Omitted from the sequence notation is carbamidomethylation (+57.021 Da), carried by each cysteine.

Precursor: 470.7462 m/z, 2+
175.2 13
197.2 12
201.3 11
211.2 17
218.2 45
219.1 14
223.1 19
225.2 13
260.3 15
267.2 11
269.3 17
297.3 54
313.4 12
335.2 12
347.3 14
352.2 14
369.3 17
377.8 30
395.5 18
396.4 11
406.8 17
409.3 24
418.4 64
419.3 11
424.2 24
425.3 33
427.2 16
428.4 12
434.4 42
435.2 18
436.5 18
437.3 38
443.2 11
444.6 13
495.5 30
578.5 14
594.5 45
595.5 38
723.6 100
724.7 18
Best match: GCEVVVSGK(+6)
How sure: 99%
PTMs: a heavy SILAC label on K9 | Chemical formula: C32[13C]6H67N11O14S | Intensity explained: 32% | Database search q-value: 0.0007 | Source protein: Small ribosomal subunit protein uS3 (RPS3, P05750) | Neutral mass: 939.478 Da | Residues whose order the peaks leave open: G1-C2, S7-K9
Annotated peaks: 218.2 (b2) | 297.3 (y3) | 347.3 (b3) | 495.5 (y5) | 594.5 (y6) | 723.6 (y7) | 724.7 (y7 iso1)

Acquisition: Taxon: Saccharomyces cerevisiae. The study screens for substrates of the yeast ubiquitin ligase Hrt3 (F-box subunit of the SCF complex) by combining SILAC quantitative proteomics with Hrt3 overexpression and knockout. Light- and heavy-labelled cultures are mixed, and ubiquitin conjugates or total lysates are separated by SDS-PAGE into gel slices for LC-MS/MS. Sample conditions: material: cells; medium: synthetic complete medium (SILAC light/heavy); time: early logarithmic phase. Digestion enzyme: trypsin. Which instrument and fragmentation? LTQ Orbitrap Velos and CID. Expect fragment mass errors of up to 0.5 m/z.